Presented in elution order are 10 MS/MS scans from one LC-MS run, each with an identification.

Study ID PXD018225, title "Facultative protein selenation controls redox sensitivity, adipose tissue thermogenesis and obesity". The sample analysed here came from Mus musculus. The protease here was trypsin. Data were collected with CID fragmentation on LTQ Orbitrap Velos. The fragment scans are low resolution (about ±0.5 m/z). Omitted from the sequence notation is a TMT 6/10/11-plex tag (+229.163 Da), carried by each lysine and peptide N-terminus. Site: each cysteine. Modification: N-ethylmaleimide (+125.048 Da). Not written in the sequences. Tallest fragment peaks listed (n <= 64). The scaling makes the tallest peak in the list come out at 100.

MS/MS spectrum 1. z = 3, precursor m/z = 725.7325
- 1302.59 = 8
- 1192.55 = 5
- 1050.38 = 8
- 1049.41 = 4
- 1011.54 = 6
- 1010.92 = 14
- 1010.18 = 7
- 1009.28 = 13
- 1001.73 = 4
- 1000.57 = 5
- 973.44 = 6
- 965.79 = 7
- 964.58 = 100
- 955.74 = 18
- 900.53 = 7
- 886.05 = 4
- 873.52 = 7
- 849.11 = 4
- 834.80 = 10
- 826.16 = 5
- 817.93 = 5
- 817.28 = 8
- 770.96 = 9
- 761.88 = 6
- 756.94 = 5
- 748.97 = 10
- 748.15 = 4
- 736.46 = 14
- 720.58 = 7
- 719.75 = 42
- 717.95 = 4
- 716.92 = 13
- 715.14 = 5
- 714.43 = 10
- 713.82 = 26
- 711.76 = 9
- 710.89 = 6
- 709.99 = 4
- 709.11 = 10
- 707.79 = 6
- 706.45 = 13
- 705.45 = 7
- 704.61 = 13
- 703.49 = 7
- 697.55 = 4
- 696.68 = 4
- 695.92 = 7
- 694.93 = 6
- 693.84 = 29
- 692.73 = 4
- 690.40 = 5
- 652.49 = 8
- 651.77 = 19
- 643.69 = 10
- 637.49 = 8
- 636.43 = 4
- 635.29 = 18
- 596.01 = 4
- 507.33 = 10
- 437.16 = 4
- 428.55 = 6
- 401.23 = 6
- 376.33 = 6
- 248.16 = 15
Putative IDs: {"NSAIRPSAFEHTQMK": "highly likely, 90%"}
Peak identities:
parent-H2O^3	719.75
y10-H2O^2	693.84
b10^2	651.77
b7	955.74
y3	635.29
y4	736.46
b13^2	834.80
y2	507.33
b11-H2O^2 or b11-NH3^2	711.76
b12^2	770.96
b10	1302.59
y5	873.52
b14^2	900.53
y1	376.33
y3+i	636.43

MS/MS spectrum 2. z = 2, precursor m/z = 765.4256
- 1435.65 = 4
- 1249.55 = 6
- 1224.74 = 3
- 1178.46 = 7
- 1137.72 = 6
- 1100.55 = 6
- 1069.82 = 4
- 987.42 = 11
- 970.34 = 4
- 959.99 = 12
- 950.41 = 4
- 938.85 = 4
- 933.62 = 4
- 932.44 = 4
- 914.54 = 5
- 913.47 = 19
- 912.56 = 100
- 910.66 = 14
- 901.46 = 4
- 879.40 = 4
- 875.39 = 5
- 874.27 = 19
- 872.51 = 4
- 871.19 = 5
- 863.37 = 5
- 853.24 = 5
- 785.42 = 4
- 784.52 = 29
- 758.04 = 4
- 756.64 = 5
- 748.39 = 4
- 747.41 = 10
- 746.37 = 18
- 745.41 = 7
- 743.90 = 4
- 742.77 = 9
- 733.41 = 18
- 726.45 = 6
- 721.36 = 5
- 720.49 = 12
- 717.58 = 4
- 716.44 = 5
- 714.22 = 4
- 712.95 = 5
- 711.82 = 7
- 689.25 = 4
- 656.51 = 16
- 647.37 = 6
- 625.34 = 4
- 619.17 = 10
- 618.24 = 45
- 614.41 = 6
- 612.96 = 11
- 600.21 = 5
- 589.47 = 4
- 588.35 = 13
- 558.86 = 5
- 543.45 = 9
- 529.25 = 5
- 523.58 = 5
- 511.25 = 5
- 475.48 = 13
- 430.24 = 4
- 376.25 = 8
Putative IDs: {"SLLLQGAPQSSEA": "almost certain, 99%"}
Peak identities:
b7	912.56
y6	618.24
b5	784.52
b7+i	913.47
y9	874.27
y8	746.37
b4	656.51
y10	987.42
y8+i	747.41
y6+i	619.17
b3	543.45
b9	1137.72
y11	1100.55
y6-H2O	600.21
y9+i	875.39
b2	430.24
y7	689.25
b5+i	785.42
b10	1224.74

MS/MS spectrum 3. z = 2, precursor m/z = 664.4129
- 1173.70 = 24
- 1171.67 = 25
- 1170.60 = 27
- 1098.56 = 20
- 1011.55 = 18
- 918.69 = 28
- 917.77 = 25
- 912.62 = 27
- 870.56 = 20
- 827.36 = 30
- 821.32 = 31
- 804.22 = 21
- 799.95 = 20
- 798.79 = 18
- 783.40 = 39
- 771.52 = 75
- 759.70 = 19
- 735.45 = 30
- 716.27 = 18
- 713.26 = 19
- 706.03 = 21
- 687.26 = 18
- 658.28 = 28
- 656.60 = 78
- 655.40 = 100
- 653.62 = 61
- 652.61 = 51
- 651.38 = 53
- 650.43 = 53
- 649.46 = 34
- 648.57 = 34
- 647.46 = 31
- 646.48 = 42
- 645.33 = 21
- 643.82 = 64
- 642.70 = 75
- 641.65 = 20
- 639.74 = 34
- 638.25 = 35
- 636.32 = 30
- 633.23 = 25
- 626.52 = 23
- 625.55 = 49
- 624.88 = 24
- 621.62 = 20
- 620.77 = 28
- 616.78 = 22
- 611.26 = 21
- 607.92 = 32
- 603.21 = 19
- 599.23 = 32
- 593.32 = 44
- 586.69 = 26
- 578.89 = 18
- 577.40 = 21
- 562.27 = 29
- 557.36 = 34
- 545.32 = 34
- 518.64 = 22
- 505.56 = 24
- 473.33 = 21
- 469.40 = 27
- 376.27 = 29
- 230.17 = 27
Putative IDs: {"SVELIPLTAR": "highly likely, 95%"}
Peak identities:
parent-H2O^2	655.40
b5	771.52
y7	783.40
y5	557.36
b3	545.32
b4	658.28
y8	912.62
y9	1011.55

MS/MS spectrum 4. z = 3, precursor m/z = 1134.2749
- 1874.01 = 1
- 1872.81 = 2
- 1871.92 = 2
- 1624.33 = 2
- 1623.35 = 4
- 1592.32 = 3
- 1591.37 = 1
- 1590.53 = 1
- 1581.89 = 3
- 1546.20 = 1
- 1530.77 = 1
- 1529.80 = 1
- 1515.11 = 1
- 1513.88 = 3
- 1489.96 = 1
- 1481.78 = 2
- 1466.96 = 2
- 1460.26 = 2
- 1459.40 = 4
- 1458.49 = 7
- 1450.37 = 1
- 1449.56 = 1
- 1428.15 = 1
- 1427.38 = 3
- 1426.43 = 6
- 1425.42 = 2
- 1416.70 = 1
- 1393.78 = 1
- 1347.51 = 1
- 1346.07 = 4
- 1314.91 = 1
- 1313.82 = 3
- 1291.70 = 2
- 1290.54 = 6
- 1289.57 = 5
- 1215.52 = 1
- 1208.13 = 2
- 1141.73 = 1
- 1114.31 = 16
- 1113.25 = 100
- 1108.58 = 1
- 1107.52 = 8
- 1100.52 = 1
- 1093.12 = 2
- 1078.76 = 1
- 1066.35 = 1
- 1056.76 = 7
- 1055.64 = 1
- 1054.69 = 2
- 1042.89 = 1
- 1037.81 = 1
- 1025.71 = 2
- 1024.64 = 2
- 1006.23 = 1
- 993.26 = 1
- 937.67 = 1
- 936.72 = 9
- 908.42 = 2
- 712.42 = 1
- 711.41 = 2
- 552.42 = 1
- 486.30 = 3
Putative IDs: {"QQPQPFVQSM(+15.99)LPQKPHFGAVEETFR": "highly likely, 90%"}
Peak identities:
y14^2	936.72
y23^2	1458.49
b14^2	1056.76
y11	1289.57
y21^2	1346.07
b2	486.30
b7	1054.69
b4	711.41
b4+i	712.42

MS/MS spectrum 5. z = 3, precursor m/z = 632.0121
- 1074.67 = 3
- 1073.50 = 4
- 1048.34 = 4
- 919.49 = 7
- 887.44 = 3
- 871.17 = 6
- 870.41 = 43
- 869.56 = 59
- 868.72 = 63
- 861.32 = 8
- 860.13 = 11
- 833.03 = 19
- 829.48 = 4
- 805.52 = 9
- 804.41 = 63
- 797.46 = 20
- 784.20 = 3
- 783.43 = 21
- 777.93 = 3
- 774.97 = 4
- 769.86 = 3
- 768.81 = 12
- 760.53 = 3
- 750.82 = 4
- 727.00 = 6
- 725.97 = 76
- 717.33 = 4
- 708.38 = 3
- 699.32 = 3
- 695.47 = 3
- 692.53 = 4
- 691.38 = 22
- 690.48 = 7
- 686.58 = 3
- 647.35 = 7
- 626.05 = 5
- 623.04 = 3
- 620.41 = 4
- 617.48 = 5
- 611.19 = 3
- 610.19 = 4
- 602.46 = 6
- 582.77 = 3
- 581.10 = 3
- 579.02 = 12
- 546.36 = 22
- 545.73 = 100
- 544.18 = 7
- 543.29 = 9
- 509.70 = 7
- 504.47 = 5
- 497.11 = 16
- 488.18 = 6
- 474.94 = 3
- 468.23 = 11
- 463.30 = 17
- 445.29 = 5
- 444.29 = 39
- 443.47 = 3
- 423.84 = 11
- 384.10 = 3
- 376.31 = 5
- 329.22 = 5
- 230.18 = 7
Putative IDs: {"VDVFREDLCSK": "almost certain, 99%"}
Peak identities:
b7^2	545.73
y9^2	725.97
y4	804.41
b2	444.29
y3	691.38
y10^2	783.43
y2	463.30
b5^2	423.84
y4+i	805.52
b3	543.29
y5	919.49
b4	690.48
b8^2	602.46
b1	329.22
y1	376.31
y3+i	692.53
b5-NH3	829.48

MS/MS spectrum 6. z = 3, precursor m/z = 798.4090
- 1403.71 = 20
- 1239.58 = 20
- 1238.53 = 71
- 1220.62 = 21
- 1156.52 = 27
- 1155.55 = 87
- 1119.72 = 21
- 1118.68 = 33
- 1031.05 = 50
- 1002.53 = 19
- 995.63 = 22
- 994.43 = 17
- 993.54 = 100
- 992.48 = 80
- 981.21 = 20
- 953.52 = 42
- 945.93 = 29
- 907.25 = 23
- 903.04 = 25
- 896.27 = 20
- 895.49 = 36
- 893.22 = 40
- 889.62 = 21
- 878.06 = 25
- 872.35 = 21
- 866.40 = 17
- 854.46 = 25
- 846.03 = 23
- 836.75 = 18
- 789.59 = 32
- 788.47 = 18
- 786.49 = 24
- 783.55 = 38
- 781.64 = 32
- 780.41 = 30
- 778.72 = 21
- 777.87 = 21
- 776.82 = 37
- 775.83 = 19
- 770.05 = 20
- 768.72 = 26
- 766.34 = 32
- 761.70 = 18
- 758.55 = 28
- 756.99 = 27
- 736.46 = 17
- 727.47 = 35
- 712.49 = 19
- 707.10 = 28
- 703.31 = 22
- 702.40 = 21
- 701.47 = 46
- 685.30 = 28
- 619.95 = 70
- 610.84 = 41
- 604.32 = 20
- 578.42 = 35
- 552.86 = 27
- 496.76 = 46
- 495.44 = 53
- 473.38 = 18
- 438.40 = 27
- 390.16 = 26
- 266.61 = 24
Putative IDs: {"DGGGLTYVYPGMSYVTLGGTR": "highly likely, 90%"}
Peak identities:
b17-H2O^2	993.54
b9	1155.55
b8	992.48
y12	1238.53
y12^2	619.95
b18^2	1031.05
y13^2	701.47
y9	953.52
b15^2	895.49
b9^2	578.42
b16^2	945.93
y7-H2O	685.30
b9+i	1156.52
y4	390.16
b14^2	846.03
y7	703.31
y12-H2O	1220.62
y12+i	1239.58
y6	604.32
b17^2	1002.53
y8	866.40

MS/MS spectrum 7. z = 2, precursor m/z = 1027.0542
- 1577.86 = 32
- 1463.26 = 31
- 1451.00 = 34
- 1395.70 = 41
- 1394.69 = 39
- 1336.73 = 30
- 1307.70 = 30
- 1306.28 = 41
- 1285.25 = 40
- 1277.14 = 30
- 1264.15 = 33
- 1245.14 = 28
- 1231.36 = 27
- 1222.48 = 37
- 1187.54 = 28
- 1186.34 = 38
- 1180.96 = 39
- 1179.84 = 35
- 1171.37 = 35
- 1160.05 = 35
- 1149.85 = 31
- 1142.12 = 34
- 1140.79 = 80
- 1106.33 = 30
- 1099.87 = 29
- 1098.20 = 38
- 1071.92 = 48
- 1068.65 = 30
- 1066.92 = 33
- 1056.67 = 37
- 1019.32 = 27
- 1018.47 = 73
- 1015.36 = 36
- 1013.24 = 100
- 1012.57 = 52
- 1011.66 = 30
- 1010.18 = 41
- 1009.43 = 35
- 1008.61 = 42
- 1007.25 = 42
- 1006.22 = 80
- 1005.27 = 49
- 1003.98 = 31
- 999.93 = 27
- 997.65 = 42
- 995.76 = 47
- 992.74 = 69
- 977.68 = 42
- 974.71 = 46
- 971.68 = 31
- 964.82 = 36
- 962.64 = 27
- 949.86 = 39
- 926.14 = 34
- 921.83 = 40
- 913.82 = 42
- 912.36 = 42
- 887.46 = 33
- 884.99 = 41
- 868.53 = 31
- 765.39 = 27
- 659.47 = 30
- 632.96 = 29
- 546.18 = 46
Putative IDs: {"SQTLSQMTVMLCK": "highly likely, 90%"}
Peak identities:
parent-H2O^2	1018.47
b3	546.18
y9+i	1395.70
y9	1394.69
y7	1179.84
b10	1336.73
b4	659.47
y8	1307.70

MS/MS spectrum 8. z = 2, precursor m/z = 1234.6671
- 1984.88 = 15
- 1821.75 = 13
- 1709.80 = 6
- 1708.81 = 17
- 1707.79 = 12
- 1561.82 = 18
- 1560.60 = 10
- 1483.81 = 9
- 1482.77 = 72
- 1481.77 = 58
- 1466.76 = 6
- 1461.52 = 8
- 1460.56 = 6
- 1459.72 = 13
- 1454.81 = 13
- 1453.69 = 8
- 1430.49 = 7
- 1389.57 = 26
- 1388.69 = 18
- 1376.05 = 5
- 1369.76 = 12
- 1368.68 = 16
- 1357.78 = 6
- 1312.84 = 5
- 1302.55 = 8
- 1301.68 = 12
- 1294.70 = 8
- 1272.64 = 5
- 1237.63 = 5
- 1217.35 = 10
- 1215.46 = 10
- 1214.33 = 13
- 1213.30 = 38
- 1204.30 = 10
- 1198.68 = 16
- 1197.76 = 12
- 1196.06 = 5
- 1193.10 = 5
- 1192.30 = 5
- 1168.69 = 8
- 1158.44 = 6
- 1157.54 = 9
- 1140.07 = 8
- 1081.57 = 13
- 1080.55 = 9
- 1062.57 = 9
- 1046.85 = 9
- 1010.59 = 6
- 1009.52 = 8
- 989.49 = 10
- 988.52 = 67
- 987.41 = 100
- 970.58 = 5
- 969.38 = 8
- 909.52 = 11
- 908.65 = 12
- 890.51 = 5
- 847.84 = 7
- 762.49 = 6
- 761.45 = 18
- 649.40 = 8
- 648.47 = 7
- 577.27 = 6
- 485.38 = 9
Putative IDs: {"VGVYLFTASSGGLPPSEVTMAR": "almost certain, 99%"}
Peak identities:
y9	987.41
y9+i	988.52
b13	1481.77
y14	1388.69
b5	761.45
b12	1368.68
y15	1459.72
b12+i	1369.76
y13	1301.68
y17	1707.79
b6	908.65
y16	1560.60
b3	485.38
y11	1157.54
b8	1080.55
b8-H2O	1062.57
y9-H2O	969.38
b7	1009.52
y13+i	1302.55
b11-NH3	1294.70
b4	648.47
y15+i	1460.56
b5+i	762.49
b7+i	1010.59
y11+i	1158.44
y5	577.27
b10-NH3	1237.63

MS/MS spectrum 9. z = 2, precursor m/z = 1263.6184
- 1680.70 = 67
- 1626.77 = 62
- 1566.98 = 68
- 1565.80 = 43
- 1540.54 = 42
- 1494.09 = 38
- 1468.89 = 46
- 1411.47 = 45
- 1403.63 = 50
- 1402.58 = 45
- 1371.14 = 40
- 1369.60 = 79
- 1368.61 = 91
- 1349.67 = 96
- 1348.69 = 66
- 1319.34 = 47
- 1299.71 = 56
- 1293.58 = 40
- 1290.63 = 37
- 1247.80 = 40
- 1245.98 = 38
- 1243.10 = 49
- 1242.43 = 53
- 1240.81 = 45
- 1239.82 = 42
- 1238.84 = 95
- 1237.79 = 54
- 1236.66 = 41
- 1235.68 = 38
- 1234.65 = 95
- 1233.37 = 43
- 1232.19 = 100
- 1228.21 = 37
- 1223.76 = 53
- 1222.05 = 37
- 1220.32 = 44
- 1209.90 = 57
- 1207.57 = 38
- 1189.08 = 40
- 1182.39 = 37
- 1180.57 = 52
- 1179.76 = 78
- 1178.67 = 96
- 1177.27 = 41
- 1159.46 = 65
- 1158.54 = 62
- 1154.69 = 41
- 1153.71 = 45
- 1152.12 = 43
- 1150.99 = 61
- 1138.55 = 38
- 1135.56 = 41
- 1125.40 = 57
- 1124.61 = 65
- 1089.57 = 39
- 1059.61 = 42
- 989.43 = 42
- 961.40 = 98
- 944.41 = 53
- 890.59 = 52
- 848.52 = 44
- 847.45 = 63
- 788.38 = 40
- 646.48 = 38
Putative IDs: {"SCENLSAVMLYNPGLEFER": "highly likely, 90%"}
Peak identities:
y8	961.40
y11	1368.61
y11+i	1369.60
y9	1124.61
y7	847.45
b8	1158.54
y10	1237.79
b10+i	1403.63
b10	1402.58
y7+i	848.52
b11	1565.80
b7	1059.61
b4	788.38

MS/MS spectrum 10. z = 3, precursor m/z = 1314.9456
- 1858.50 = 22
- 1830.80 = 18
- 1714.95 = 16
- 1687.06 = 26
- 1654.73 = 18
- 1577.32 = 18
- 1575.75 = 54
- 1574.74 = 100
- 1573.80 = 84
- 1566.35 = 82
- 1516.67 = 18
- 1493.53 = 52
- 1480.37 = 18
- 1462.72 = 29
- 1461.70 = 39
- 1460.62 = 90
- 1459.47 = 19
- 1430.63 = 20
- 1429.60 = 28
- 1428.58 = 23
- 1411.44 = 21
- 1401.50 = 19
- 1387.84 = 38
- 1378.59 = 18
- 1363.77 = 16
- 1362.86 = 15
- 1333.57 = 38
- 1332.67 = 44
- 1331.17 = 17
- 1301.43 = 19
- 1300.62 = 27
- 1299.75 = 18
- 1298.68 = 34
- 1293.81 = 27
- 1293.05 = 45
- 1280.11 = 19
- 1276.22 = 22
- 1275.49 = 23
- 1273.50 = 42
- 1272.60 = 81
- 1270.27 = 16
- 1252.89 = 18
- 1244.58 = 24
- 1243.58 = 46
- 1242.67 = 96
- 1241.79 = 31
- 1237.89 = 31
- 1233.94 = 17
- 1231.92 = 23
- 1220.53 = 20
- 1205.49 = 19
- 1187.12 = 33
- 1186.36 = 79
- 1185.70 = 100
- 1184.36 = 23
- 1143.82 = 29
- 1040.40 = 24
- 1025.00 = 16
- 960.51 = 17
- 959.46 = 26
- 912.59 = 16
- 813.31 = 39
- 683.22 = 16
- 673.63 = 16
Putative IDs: {"FQPAGDNPYLQLPQEDEEDVQMEQVMTDSGFR": "highly likely, 90%"}
Peak identities:
y20^2	1185.70
b12+i	1574.74
b11	1460.62
b12	1573.80
b10	1332.67
y7	813.31
b11+i	1461.70
b22^2	1387.84
b10+i	1333.57
y21^2	1241.79
y11	1300.62
b7	959.46
y9	1040.40
y12	1428.58
y11+i	1301.43
b24^2	1516.67
b22-H2O^2	1378.59
b7+i	960.51
y8	912.59
y23^2	1362.86